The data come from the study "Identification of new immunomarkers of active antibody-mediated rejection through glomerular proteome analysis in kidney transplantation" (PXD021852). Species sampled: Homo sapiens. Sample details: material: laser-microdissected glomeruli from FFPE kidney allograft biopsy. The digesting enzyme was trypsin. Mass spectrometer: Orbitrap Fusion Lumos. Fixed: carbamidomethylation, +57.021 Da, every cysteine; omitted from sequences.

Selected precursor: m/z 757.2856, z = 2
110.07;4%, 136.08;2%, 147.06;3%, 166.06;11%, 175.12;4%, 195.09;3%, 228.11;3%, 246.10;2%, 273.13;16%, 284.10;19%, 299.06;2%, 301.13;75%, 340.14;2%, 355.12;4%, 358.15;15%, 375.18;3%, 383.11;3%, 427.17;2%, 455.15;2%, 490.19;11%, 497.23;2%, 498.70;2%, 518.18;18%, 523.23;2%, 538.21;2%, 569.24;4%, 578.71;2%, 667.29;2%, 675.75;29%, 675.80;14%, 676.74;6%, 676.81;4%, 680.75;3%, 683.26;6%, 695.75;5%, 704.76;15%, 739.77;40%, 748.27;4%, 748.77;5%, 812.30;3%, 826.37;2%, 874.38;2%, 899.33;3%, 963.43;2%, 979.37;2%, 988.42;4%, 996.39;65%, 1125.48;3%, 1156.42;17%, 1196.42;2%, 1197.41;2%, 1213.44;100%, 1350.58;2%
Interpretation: YHGCPSECTCSR (prob. 0.99)
Intensity explained: 71% | Backbone bonds with an ion: 9 of 11 | Observed mass: 1512.557 Da | Specificity: one end was not made by the enzyme
Peak assignments: immonium H at 110.07, immonium Y at 136.08, y1 at 175.12, internal HG at 195.09, a2 at 273.13, b2 at 301.13, b3-H2O at 340.14, internal HGC at 355.12, b3 at 358.15, y8-NH3^2+ at 490.19, y8^2+ at 498.70, b4 at 518.18, y4 at 523.23, y9^2+ at 578.71, y11^2+ at 675.75, y5 at 683.26, p-H2O^2+ at 748.27, p-NH3^2+ at 748.77, y6 at 812.30, y7 at 899.33, y8-NH3 at 979.37, y8 at 996.39, y9 at 1156.42, y10-NH3 at 1196.42, y10-NH3 13C at 1197.41, y10 at 1213.44